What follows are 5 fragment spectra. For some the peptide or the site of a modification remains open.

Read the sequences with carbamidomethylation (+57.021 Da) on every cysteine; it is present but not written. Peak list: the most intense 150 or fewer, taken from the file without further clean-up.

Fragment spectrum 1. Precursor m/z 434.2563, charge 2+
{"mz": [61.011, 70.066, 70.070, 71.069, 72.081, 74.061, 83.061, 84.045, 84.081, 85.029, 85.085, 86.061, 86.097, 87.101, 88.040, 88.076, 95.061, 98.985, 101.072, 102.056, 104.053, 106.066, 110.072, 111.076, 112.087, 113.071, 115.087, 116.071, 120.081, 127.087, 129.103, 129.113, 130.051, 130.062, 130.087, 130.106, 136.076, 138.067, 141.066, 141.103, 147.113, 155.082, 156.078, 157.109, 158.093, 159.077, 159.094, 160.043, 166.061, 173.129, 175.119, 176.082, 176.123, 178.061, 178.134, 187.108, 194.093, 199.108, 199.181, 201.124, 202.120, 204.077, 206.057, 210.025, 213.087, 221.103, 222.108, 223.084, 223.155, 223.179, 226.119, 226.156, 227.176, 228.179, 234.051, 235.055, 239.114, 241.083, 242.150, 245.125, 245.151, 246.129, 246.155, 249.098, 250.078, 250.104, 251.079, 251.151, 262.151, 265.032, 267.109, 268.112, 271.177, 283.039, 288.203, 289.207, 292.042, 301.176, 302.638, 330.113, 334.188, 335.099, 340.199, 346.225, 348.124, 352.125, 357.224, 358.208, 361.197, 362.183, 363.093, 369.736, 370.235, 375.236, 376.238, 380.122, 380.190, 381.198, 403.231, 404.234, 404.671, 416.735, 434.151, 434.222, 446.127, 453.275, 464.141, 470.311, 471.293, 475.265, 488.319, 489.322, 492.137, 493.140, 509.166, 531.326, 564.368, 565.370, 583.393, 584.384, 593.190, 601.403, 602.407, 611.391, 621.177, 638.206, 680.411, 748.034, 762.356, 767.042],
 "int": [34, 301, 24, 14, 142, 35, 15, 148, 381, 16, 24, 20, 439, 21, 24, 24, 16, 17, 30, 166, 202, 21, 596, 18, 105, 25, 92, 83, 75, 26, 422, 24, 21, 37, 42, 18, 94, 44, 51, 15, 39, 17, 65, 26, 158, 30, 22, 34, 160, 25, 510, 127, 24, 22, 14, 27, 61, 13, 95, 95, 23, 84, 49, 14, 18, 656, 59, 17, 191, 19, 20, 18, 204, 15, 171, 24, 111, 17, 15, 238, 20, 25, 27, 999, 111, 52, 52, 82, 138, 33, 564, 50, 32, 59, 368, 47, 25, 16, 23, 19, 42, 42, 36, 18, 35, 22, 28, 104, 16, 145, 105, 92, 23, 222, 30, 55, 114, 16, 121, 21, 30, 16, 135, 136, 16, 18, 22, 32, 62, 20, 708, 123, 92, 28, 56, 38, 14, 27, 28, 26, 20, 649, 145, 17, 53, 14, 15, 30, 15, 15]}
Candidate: HIESIIR
Est. probability: 0.35
Lower-ranked matches: HIEISIR, 0.10
Matched peaks, taking the likeliest candidate: immonium E-18 84.05 | immonium L/I 86.10 | immonium L/I iso1 87.10 | immonium E 102.06 | immonium H 110.07 | immonium H iso1 111.08 | immonium R-17 112.09 | immonium R 129.11 | y1-18 157.11 | y1-17 158.09 | y1-17 iso1 159.09 | y1 175.12 | y1 iso1 176.12 | a2 223.16 | b2 251.15 | y2-17 271.18 | y2 288.20 | y2 iso1 289.21 | b3-18 362.18 | b3 380.19 | y4-18 470.31 | y4-17 471.29 | y4 488.32 | y4 iso1 489.32

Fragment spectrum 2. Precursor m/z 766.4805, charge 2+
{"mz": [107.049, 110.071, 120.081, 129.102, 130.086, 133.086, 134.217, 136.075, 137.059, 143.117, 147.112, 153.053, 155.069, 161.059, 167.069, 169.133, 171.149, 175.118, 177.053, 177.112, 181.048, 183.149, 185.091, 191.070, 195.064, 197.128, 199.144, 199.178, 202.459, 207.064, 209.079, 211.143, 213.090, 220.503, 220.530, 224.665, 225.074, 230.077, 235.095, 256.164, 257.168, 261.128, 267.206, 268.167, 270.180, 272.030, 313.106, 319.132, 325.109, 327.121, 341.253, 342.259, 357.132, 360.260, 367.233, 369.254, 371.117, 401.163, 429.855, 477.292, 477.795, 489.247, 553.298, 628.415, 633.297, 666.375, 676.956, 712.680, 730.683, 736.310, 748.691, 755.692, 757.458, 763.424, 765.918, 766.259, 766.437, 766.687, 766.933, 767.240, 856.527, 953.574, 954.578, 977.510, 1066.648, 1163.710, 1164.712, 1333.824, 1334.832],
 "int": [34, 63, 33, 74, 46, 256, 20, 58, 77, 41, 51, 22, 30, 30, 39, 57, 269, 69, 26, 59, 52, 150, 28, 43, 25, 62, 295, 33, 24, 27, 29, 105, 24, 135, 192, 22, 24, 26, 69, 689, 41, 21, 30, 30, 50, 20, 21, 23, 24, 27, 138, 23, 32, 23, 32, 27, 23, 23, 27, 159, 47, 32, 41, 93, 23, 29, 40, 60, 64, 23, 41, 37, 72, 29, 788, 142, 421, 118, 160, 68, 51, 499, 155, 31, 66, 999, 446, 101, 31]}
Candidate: VVGLPLPVENIIIR
Est. probability: 0.99
Theoretical neutral mass: 1530.9497 Da | Mass error: -2.2 ppm | Explained intensity: 54% | Source protein: Pre-mRNA-processing-splicing factor 8, putative (PF3D7_0405400, Q8I1X5)
Matched peaks: internal PV-28 169.13 | a2 171.15 | y1 175.12 | internal LP-28 183.15 | internal PV 197.13 | b2 199.14 | internal LP 211.14 | b3 256.16 | b3 iso1 257.17 | internal GLP 268.17 | internal VGL 270.18 | a4 341.25 | a4 iso1 342.26 | internal VGLP 367.23 | b4 369.25 | y8^2 477.29 | y8^2 iso1 477.80 | internal PVENI 553.30 | y5 628.42 | y6 757.46 | y7 856.53 | y8 953.57 | y8 iso1 954.58 | y9 1066.65 | y10 1163.71 | y10 iso1 1164.71 | y12 1333.82 | y12 iso1 1334.83

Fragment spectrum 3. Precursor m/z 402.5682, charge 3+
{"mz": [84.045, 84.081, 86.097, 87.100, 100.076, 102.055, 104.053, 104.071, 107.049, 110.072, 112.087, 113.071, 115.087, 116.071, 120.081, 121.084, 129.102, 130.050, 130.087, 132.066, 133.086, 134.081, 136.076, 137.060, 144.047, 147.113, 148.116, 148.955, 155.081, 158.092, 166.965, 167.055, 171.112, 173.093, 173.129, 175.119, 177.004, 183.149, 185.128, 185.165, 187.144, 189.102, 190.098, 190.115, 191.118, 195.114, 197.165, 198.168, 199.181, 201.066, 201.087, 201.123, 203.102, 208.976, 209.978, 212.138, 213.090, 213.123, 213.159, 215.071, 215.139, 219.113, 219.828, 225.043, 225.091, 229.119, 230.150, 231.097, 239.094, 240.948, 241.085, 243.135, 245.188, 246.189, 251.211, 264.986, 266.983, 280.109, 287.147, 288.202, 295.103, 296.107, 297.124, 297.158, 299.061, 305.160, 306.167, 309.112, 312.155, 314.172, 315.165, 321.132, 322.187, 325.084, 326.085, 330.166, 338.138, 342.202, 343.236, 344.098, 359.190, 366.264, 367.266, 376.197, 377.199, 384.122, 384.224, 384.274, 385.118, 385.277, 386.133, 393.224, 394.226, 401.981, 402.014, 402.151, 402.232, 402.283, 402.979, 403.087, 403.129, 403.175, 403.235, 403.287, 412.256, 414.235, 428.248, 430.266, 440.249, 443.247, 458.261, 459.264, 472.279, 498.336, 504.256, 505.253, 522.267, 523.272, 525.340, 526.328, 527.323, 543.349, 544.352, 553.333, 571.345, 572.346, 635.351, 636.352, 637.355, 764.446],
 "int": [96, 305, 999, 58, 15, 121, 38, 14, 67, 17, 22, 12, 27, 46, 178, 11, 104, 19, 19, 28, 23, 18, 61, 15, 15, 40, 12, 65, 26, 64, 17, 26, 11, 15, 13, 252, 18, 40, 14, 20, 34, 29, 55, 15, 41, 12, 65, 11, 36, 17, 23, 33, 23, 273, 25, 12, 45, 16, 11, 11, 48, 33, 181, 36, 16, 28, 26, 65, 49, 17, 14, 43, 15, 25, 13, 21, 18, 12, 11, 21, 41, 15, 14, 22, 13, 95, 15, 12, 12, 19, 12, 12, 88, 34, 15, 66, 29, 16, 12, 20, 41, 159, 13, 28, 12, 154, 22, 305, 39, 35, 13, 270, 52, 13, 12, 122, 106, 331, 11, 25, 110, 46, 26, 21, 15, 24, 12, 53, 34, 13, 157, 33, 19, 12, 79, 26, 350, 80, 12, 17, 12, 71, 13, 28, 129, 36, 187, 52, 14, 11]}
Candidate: KTEVILEAFR
Est. probability: 0.99
Theoretical neutral mass: 1204.6816 Da | Mass error: +1.0 ppm | Explained intensity: 54% | Source protein: RuvB-like helicase (PF3D7_1106000, Q8IIU3)
Matched peaks: immonium E-18 84.05 | immonium K-17 84.08 | immonium L/I 86.10 | immonium L/I iso1 87.10 | immonium E 102.06 | immonium R-17 112.09 | immonium F 120.08 | immonium F iso1 121.08 | y1-17 158.09 | internal EA-28 173.09 | y1 175.12 | internal VI-28 185.17 | internal AF-28 191.12 | internal EA 201.09 | internal EV-28 201.12 | internal TE-28 203.10 | b2-18 212.14 | b2-17 213.12 | internal VI 213.16 | internal LE-28 215.14 | internal AF 219.11 | internal EV 229.12 | b2 230.15 | internal TE 231.10 | internal LE 243.14 | y2-17 305.16 | internal TEV-18 312.16 | internal LEA 314.17 | y2 322.19 | internal TEV 330.17 | internal EVI 342.20 | b3 359.19 | y3-17 376.20 | y3-17 iso1 377.20 | y3 393.22 | y3 iso1 394.23 | a4 430.27 | b4-18 440.25 | internal TEVI 443.25 | b4 458.26 | b4 iso1 459.26 | y4-18 504.26 | y4 522.27 | y4 iso1 523.27 | a5 543.35 | a5 iso1 544.35 | b5-18 553.33 | b5 571.35 | b5 iso1 572.35 | y5 635.35 | y5 iso1 636.35 | y5 iso2 637.36

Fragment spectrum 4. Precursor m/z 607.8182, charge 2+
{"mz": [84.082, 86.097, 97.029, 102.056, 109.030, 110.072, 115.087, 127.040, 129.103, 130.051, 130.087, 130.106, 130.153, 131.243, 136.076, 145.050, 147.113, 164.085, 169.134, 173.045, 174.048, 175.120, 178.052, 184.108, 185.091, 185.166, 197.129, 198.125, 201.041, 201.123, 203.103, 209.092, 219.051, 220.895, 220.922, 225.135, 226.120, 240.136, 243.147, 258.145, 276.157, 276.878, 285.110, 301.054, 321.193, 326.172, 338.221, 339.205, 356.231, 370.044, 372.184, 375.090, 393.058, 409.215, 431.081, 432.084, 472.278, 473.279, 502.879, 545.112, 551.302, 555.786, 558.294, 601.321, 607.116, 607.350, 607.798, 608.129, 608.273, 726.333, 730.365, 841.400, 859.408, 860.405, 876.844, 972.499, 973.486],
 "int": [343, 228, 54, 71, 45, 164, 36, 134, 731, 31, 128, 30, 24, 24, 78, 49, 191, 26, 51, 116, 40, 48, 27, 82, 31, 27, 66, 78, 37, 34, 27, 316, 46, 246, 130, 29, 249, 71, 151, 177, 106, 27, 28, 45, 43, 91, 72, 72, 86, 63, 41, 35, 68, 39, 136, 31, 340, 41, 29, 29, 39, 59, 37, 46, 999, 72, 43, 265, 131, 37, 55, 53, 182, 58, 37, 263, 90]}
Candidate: NKLEEEPVEK
Est. probability: 0.99
Theoretical neutral mass: 1213.6190 Da | Mass error: +2.3 ppm | Explained intensity: 46% | Source protein: Uncharacterized protein (PF3D7_1002000, Q8IK16)
Matched peaks: immonium K-17 84.08 | immonium L/I 86.10 | immonium E 102.06 | y1-18 129.10 | y1-17 130.09 | y1-18 iso1 130.11 | y1 147.11 | b2-18 225.14 | b2-17 226.12 | b2 243.15 | y2-18 258.15 | y2 276.16 | internal EPV 326.17 | b3-18 338.22 | b3-17 339.21 | b3 356.23 | b6^2 372.18 | y4 472.28 | y4 iso1 473.28 | y5 601.32 | b6-17 726.33 | y6 730.37 | y7-18 841.40 | y7 859.41 | y7 iso1 860.41 | y8 972.50

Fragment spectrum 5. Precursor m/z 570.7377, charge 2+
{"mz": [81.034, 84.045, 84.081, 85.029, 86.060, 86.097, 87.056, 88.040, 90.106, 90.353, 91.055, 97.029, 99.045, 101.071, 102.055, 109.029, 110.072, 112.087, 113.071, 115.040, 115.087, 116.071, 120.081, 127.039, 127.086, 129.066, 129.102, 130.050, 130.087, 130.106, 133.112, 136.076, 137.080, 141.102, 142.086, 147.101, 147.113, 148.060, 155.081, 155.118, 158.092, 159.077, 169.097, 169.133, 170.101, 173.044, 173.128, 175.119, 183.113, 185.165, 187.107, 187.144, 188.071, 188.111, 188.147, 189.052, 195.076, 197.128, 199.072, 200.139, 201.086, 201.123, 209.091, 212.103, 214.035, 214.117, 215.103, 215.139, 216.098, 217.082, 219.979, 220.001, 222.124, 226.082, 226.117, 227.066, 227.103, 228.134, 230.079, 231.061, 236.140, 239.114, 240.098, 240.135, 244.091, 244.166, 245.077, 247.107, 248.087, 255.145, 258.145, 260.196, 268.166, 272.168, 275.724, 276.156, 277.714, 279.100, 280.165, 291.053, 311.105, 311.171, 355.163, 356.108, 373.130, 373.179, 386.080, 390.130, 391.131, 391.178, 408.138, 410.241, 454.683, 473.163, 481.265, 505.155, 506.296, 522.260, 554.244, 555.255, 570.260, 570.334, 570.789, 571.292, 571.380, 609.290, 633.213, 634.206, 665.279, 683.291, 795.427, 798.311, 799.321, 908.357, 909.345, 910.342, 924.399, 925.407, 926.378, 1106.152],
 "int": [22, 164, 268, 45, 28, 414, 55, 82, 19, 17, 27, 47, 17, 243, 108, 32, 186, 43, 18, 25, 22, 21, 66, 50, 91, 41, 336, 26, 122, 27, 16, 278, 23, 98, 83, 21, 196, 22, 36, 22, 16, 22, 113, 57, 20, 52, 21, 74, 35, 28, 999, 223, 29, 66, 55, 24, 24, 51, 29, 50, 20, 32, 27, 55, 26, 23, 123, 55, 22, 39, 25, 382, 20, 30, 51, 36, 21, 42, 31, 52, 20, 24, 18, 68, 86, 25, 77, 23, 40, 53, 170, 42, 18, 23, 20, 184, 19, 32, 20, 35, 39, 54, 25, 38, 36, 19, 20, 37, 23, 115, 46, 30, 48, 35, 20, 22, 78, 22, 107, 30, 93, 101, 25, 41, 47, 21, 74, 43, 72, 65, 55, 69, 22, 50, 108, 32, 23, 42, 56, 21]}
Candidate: DVQDEYDEK
Est. probability: 0.99
Theoretical neutral mass: 1139.4619 Da | Mass error: -0.9 ppm | Explained intensity: 45% | Source protein: VPS13 domain-containing protein, putative (PF3D7_1346400, C0H5H6)
Matched peaks: immonium E-18 84.05 | immonium K-17 84.08 | a1 88.04 | immonium Q 101.07 | immonium E 102.06 | y1-18 129.10 | y1-17 130.09 | y1-18 iso1 130.11 | immonium Y 136.08 | immonium Y iso1 137.08 | y1 147.11 | a2 187.11 | a2 iso1 188.11 | b2 215.10 | y2-18 258.15 | y2 276.16 | y3-18 373.18 | internal DEY-18 390.13 | y3 391.18 | internal DEY 408.14 | y7-18^2 454.68 | y4 554.24 | y5-18 665.28 | y5 683.29 | y6 798.31 | y6 iso1 799.32 | y7-18 908.36 | y7-17 909.35 | y7-17 iso1 910.34 | y7 926.38

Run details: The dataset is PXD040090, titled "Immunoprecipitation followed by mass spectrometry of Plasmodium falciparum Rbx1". Source species: Plasmodium falciparum 3D7. Enzyme used for proteolysis: trypsin. Setup: Q Exactive HF, HCD.